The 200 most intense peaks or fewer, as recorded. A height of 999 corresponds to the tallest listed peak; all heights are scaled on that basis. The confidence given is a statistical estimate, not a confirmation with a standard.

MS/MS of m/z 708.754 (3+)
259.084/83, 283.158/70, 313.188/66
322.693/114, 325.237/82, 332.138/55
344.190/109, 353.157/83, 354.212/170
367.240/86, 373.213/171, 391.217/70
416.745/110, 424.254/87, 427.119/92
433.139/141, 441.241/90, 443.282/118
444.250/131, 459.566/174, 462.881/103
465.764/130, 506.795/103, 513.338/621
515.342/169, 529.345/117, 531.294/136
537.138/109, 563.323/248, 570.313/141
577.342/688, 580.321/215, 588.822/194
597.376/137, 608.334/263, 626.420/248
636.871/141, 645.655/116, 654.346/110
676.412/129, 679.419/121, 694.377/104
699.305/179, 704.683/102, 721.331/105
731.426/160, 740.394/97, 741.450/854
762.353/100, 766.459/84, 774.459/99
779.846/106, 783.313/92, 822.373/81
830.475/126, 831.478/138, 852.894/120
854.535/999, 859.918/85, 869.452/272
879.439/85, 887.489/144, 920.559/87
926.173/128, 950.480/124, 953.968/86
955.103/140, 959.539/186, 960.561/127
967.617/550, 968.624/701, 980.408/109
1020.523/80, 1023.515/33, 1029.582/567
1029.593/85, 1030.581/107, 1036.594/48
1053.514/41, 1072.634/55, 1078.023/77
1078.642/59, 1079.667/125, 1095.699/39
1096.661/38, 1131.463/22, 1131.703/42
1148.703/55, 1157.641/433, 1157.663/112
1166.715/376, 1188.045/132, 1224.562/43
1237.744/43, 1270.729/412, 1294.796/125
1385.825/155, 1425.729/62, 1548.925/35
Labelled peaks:
| m/z | ion |
|---|---|
| 513.338 | y5 |
| 626.420 | y6 +L |
| 741.450 | y7 +D |
| 854.535 | y8 +L |
| 967.617 | y9 +L |
| 1166.715 | y11 +AQ |
| 1237.744 | y12 +A |
| 1294.796 | y13 +G |
| 774.459 | y16^2 +PGV |
| 577.342 | b5 |
| 731.426 | b7 +PG |
| 830.475 | b8 +V |
| 444.250 | b9^2 +G |
| 1029.582 | b11 +AA |
| 1157.641 | b12 +Q |
| 1270.729 | b13 +L |
| 1078.642 | y10-NH3 |
| 1148.703 | y11-H2O |
| 570.313 | b12-H2O^2 |
| 313.188 | internal-AQL |
| 1030.581 | b11 M+1 |
Candidate peptides: {"HKTPIPGVGAAQLLDLPLGVK": "confident"}
Modifications: none
Calculated mass: 2123.2467 Da
Bonds covered: 11 of 20
Source protein: Fibrous sheath-interacting protein 2 (Fsip2, A2ARZ3)
Position in protein: 36-56
Taxon: Mus musculus
Residues whose order the peaks leave open: H1-I5, P6-G7, P17-K21

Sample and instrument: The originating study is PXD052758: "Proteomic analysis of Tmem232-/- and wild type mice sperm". The sample was sourced from Mus musculus. Sample conditions: material: sperm from caudal epididymis; time: 8 weeks old; multiplexed genotypes: Tmem232 knockout and wild type. The enzyme used for digestion was trypsin. The peptides were measured on timsTOF Pro. Fragment m/z values are singly charged equivalents where a charge could be assigned, and as recorded otherwise.